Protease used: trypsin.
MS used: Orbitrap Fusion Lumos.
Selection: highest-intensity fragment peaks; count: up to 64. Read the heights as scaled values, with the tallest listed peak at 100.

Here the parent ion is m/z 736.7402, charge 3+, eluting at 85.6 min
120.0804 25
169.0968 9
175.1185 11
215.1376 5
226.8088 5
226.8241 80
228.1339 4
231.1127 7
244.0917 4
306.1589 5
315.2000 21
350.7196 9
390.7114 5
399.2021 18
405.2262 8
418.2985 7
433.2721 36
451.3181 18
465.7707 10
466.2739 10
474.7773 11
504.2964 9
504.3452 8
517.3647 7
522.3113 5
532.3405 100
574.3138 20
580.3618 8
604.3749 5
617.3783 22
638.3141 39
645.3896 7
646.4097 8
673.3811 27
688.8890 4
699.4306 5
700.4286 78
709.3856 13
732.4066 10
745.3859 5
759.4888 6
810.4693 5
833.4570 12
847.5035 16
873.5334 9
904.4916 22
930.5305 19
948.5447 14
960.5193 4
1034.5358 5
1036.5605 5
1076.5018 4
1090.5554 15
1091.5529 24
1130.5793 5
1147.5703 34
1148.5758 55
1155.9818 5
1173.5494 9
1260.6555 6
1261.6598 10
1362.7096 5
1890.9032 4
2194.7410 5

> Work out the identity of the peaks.
y1 +R 175.1185
y2 +M 306.1589
y3 +V 405.2262
y4 +V 504.2964
y5 +I 617.3783
y6 +D 732.4066
y7 +T 833.4570
y8 +A 904.4916
y10 +GE 1090.5554
y11 +G 1147.5703
y12 +L 1260.6555
b1 +(tmtpro)-Q 433.2721
b2 +V 532.3405
b4 +PA 700.4286
b5 +F 847.5035
b6 +T 948.5447
b6-H2O 930.5305
a2 504.3452
int PA 169.0968
int TL 215.1376
int LGG 228.1339
int GGE 244.0917
imm. F 120.0804

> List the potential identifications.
{"(tmtpro)-QVPAFTLGGEATDIVVMR": "very strong, 99%"}